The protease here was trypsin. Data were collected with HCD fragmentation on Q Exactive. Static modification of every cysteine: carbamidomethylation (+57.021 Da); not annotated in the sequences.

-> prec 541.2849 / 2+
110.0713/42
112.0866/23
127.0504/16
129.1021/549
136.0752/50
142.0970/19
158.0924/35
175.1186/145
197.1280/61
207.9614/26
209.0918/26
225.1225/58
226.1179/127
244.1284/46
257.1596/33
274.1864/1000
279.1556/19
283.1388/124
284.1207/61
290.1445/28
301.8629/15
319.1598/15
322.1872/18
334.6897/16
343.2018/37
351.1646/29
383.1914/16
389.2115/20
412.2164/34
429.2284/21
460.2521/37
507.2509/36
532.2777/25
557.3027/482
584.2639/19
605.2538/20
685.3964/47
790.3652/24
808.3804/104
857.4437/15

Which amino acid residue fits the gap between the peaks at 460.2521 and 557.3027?
The match is proline (P): gap 97.0506, residue mass 97.0528.

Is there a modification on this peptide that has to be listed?
Yes, report cyclisation to pyroglutamate on the N-terminus.

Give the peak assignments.
| m/z | ion |
|---|---|
| 175.12 | y1+ +R |
| 274.19 | y2+ +V |
| 389.21 | y3+ +D |
| 460.25 | y4+ +A |
| 557.30 | y5+ +P |
| 279.16 | y5++ |
| 685.40 | y6+ +K |
| 343.20 | y6++ |
| 857.44 | y8+ +GD |
| 429.23 | y8++ |
| 225.12 | b2+ +(pyro)-QL |
| 808.38 | b8+ |
| 158.09 | y1-NH3+ |
| 257.16 | y2-NH3+ |
| 334.69 | y6-NH3++ |
| 507.25 | b5-H2O+ |
| 790.37 | b8-H2O+ |
| 197.13 | a2+ |
| 532.28 | precursor-H2O++ |
| 244.13 | internal DK |
| 284.12 | internal PAD |
| 383.19 | internal PADV |
| 412.22 | internal DKPA |
| 112.09 | immonium R-NH3 |

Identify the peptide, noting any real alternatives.
(pyro)-QLGDKPADVR (prob. 99%)

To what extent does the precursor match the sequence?
Theoretical m/z = 541.2855, thus error = -1.0 ppm.

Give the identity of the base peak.
m/z 274.1864 = y2+; the last 2 residues (VR), charge 1+.

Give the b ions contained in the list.
b2 and b8.